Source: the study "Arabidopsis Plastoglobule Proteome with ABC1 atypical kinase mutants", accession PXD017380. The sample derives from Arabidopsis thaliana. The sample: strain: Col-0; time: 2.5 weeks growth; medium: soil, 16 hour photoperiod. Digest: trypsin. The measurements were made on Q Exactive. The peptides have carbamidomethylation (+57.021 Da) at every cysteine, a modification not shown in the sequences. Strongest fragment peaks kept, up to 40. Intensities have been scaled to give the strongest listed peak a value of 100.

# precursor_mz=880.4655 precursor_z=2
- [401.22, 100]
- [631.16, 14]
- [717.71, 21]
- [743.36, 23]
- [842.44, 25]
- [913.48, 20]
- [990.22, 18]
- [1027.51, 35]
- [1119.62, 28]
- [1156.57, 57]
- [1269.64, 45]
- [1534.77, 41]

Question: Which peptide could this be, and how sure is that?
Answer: LITYLENAVQVDPER
Posterior probability: 99%

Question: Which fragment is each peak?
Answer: y3 (401.22) | y6 (743.36) | y7 (842.44) | y8 (913.48) | y9 (1027.51) | y10 (1156.57) | y11 (1269.64)

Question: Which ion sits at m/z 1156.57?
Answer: The ion y10 accounts for m/z 1156.57: the last 10 residues (ENAVQVDPER), charge 1+.